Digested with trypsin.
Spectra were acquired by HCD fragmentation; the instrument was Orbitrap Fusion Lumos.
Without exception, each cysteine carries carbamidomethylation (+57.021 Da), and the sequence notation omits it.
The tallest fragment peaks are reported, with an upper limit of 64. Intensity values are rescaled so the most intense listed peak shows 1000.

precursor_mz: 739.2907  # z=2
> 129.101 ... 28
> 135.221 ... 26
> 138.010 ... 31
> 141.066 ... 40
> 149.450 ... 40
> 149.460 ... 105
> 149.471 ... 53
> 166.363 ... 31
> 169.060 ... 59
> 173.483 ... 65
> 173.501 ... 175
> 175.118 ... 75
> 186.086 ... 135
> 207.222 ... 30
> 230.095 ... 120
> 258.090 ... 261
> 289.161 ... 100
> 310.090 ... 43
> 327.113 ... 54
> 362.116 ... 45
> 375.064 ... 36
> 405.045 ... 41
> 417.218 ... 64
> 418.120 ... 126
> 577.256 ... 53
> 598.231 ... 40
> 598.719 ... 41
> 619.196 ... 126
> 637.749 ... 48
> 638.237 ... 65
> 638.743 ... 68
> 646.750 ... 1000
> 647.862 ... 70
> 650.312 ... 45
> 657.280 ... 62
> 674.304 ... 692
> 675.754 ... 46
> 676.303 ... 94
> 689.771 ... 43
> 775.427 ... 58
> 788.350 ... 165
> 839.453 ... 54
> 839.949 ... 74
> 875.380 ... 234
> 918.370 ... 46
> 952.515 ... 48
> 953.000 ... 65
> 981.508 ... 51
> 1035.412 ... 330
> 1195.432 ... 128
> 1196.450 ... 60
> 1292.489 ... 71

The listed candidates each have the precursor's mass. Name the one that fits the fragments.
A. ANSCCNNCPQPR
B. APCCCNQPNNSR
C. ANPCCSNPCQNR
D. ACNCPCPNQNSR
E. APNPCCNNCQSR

(C)

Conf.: 99%
Labelled peaks:
| m/z | ion |
|---|---|
| 169.060 | b2-NH3 |
| 175.118 | y1 |
| 186.086 | b2 |
| 230.095 | int PC-CO |
| 258.090 | int PC |
| 289.161 | y2 |
| 362.116 | int CSN |
| 417.218 | y3 |
| 418.120 | int PCC |
| 577.256 | y4 |
| 598.231 | y9++ |
| 619.196 | int PCCSN |
| 637.749 | y10-H2O++ |
| 638.237 | y10-NH3++ |
| 638.743 | y10-NH3++ isotope |
| 646.750 | y10++ |
| 657.280 | y5-NH3 |
| 674.304 | y5 |
| 788.350 | y6 |
| 875.380 | y7 |
| 1035.412 | y8 |
| 1195.432 | y9 |
| 1292.489 | y10 |